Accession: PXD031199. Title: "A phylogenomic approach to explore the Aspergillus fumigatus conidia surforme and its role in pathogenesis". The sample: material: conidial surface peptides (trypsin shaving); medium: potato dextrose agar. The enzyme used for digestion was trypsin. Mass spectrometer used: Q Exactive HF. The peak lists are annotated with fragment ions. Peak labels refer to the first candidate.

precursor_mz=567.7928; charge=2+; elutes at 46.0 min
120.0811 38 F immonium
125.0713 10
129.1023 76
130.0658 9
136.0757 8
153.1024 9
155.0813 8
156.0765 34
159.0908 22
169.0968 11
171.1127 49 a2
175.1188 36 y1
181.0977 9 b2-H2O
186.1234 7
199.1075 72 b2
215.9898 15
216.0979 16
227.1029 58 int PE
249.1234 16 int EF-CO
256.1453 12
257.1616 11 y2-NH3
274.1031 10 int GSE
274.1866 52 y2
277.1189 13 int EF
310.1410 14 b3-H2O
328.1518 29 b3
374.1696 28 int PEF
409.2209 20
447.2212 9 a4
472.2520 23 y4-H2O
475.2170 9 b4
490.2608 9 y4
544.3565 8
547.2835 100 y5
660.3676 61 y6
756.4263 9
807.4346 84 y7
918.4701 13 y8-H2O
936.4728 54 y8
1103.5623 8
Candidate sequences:
1. TPEFIGSEVR - 0.99
Error: -0.6 ppm
Matched intensity: 74%
Cleavages seen: 7 of 9
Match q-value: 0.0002
Order not shown by the fragments: T1-P2, S7-E8